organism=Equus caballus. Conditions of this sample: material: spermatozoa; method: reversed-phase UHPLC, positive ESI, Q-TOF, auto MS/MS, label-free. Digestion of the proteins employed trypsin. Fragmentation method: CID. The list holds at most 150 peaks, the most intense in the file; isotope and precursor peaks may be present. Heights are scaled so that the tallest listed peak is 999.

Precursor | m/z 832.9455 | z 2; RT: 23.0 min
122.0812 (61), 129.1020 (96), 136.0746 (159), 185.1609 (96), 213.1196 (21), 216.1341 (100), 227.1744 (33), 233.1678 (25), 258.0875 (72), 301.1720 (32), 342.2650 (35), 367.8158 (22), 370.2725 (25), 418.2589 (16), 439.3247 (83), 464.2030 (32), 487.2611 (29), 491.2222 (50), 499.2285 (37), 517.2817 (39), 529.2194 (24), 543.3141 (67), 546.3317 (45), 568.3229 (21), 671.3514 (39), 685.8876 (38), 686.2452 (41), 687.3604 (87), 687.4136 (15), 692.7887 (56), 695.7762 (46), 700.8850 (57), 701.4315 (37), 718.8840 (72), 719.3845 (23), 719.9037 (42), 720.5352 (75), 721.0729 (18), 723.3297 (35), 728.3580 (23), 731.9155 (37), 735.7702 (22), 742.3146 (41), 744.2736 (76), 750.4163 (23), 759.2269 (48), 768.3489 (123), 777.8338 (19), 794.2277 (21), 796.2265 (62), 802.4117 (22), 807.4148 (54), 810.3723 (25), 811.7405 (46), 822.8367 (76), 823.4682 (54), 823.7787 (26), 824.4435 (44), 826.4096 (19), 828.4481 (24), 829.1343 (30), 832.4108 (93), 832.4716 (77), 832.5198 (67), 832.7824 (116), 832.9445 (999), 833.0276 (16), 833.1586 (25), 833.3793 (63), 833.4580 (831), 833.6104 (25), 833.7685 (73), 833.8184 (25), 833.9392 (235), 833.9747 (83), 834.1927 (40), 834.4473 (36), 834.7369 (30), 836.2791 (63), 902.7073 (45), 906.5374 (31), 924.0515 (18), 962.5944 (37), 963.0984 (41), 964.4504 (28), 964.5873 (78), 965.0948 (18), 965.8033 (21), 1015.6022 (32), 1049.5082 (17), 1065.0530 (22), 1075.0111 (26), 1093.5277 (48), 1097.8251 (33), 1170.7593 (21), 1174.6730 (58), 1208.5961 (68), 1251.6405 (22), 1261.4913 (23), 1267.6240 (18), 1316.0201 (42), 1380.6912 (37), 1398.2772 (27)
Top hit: KGVLFGVPGAFTPGCSK, low, 45%
Observed mass: 1663.876 Da
Fragment ions: y1-18 = 129.1020; y2-18 = 216.1341; y5 = 491.2222; b7 = 701.4315; y8 = 810.3723; precursor-17^2 = 824.4435; precursor^2 = 832.9445; y10 = 964.4504; b12 = 1174.6730; y13 = 1267.6240; y14 = 1380.6912